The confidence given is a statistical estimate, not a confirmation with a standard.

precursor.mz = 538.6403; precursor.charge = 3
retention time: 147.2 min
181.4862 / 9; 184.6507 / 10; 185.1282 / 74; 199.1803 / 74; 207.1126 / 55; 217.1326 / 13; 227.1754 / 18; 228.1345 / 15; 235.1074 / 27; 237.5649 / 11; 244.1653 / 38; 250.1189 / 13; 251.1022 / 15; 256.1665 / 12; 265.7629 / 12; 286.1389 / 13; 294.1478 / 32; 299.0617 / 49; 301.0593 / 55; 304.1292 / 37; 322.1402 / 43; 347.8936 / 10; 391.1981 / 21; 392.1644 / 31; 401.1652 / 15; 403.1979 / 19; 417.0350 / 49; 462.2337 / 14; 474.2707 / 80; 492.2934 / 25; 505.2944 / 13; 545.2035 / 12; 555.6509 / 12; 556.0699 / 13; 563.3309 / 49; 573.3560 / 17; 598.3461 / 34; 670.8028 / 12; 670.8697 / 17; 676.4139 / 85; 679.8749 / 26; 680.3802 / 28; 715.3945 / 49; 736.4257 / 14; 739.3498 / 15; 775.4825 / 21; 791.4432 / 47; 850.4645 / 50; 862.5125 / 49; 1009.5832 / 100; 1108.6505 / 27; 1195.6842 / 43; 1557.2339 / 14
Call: ALAYSVFSVYRLPK [99%]
PTMs: none; Formula: C78H120N18O19; Monoisotopic mass: 1612.8977 Da; Precursor error: +0.8 ppm; Cleavages seen: 9 of 13; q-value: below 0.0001; Protein match: Peptidase, M16 family (CT1548, Q8KC77); Stretches of unproven order: A1-L2, Y10-L12, P13-K14
Peak identities: 185.1282 [b2] | 244.1653 [y2] | 256.1665 [b3] | 304.1292 [int. AYS-H2O] | 322.1402 [int. AYS] | 505.2944 [y8²⁺] | 598.3461 [y10²⁺] | 670.8697 [y11-H2O²⁺] | 676.4139 [y5] | 679.8749 [y11²⁺] | 680.3802 [y11²⁺+i] | 715.3945 [y12²⁺] | 775.4825 [y6] | 862.5125 [y7] | 1009.5832 [y8] | 1108.6505 [y9] | 1195.6842 [y10]

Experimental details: The analysed material came from Chlorobaculum tepidum TLS. Conditions of this sample: material: whole cell lysate; time: 40 hours post incubation. enzyme=trypsin. Note that fragmentation was by HCD.